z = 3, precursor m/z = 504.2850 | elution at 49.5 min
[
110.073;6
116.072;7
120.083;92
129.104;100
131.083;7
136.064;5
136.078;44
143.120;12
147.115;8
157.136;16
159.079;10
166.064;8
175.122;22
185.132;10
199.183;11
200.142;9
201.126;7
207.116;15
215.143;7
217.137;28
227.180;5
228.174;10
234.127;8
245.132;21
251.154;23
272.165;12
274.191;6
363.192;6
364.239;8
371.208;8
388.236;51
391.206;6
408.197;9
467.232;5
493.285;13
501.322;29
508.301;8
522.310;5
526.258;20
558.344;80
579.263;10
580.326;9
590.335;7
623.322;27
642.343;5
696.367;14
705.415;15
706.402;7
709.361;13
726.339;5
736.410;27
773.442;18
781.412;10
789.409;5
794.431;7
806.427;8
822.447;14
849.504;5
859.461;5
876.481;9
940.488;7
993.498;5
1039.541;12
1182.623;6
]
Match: VKPFYGNFGINVR, 98%
Modified residues: none | Molecular formula: C72H107N19O17 | Precursor mass error: +15.8 ppm | Explained intensity: 43% | Bond coverage: 9 of 12 | From protein: Probable glycine dehydrogenase (decarboxylating) subunit 2 (gcvPB, A0A2X0QD22) | Organism: Brochothrix thermosphacta
Identified fragments:
y1 175.12
y2 274.19
y3 388.24
y4 501.32
y5 558.34
y6 705.42
y8 876.48
y9 1039.54
y11²⁺ 642.34
b2 228.17
b7 806.43
y3-NH3 371.21
y8-NH3 859.46
b7-NH3 789.41
b9-NH3 993.50
int(PFY) 408.20
int(PFYGN) 579.26
int(PFYGNF) 726.34
imm. F 120.08
imm. Y 136.08

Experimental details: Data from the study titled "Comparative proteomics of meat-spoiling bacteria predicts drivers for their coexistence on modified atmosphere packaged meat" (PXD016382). The sample: material: bacterial cells; medium: meat simulation medium; time: exponential growth phase. The digesting enzyme was trypsin. Fragmentation was carried out by HCD, with Q Exactive HF-X as the instrument.